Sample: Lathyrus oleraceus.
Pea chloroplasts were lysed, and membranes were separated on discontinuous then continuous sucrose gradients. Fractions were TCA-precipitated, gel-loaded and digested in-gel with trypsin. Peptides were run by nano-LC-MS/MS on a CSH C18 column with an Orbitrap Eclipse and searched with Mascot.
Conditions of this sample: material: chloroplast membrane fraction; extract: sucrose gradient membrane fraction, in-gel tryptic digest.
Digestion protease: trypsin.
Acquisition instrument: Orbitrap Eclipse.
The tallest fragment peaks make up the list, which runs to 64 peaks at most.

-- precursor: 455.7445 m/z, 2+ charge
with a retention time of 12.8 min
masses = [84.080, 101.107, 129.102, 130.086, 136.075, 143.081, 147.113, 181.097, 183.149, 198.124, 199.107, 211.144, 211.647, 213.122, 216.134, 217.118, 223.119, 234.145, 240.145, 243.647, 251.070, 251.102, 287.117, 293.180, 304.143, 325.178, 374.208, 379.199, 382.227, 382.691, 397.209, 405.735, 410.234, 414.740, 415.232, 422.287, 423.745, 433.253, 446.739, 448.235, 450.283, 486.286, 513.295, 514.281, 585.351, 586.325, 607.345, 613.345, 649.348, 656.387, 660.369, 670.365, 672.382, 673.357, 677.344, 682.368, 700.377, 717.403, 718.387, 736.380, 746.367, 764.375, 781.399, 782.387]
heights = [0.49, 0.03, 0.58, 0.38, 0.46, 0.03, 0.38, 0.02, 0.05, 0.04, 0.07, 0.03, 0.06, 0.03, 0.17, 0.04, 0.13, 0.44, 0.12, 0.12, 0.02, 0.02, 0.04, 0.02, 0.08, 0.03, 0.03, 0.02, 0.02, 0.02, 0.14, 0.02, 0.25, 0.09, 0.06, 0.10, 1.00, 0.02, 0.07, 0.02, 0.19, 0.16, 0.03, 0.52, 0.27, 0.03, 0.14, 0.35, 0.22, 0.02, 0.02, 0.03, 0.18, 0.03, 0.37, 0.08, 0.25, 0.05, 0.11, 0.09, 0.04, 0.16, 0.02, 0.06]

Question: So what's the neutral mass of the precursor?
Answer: 909.474 Da, where the mass equals 2 times (m/z − 1.00728).

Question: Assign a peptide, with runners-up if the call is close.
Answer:
1. M[+15.9949]RPIYSK - firm, 99%

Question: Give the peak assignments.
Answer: 84.08: immonium K-NH3 | 101.11: immonium K | 129.10: y1-H2O | 130.09: y1-NH3 | 136.08: immonium Y | 147.11: y1 | 216.13: y2-H2O | 217.12: y2-NH3 | 234.15: y2 | 240.15: b2-CH4SO | 287.12: b2-NH3 | 304.14: b2 | 374.21: internal PIY | 379.20: y3-H2O | 382.23: y6++ | 382.69: b6++ | 397.21: y3 | 423.75: precursor-CH4SO++ | 446.74: precursor-H2O++ | 450.28: b4-CH4SO | 486.29: a4 | 514.28: b4 | 607.35: y5 | 613.35: b5-CH4SO | 649.35: a5 | 677.34: b5 | 700.38: b6-CH4SO | 736.38: a6 | 746.37: b6-H2O | 764.38: b6

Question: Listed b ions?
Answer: b2, b4, b5 and b6.

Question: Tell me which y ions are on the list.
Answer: y1, y2, y3, y5 and y6.